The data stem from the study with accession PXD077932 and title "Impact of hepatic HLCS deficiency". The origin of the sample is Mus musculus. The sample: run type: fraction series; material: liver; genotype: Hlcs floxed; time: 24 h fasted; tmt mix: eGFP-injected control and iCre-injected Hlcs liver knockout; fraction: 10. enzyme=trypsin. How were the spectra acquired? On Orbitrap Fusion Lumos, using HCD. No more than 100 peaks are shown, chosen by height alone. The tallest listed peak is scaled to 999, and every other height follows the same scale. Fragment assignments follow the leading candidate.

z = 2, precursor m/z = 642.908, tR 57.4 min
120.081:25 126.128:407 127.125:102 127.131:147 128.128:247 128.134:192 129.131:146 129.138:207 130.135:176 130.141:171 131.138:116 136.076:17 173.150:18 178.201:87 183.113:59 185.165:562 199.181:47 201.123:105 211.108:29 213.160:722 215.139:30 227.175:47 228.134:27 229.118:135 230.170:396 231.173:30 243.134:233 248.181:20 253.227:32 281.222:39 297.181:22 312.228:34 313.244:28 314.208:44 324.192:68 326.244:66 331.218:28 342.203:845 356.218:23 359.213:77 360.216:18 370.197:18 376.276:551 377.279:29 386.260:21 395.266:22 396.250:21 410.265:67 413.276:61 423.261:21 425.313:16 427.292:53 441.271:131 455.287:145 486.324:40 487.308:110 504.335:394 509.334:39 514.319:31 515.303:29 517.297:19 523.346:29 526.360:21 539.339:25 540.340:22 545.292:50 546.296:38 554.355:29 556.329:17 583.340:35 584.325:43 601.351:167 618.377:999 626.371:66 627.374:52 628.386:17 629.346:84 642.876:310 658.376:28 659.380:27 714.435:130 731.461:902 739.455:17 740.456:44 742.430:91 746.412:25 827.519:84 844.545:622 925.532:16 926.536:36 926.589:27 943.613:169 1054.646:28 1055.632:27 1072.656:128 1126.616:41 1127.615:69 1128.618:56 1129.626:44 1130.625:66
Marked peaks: y3 (618.377) | y4 (731.461) | b3 (342.203) | b2 (213.160) | y5 (844.545) | a2 (185.165) | y1 (376.276) | tag reporter (126.128) | whole tag (230.170) | y2 (504.335) | tag reporter (128.128) | internal LE (243.134) | tag reporter (129.138) | tag reporter (128.134) | tag reporter (130.135) | tag reporter (130.141) | y6 (943.613) | y3-NH3 (601.351) | tag reporter (127.131) | tag reporter (129.131) | internal LEVL (455.287) | internal EV (229.118) | b4 (441.271) | y4-NH3 (714.435) | y7 (1072.656) | tag reporter (131.138) | y2-NH3 (487.308) | internal EV-CO (201.123) | tag reporter (127.125) | y5-NH3 (827.519) | b3-H2O (324.192) | internal VLL (326.244) | a4 (413.276) | internal LL (227.175) | internal LL-CO (199.181) | a3 (314.208) | y2-H2O (486.324) | internal LE-CO (215.139) | whole tag isotope (231.173) | b5 (554.355) | internal EV-H2O (211.108) | y1 isotope (377.279) | y7-H2O (1054.646) | y6-NH3 (926.589) | y7-NH3 (1055.632) | internal LN (228.134) | a5 (526.360) | b4-H2O (423.261)
Best hit: VLEVLLNQK[TMT6plex], 0.99
Modified residues: a TMT 6/10/11-plex tag on K9; Formula: C56[13C]4H106N13[15N]O16; Stretches of unproven order: V1-L2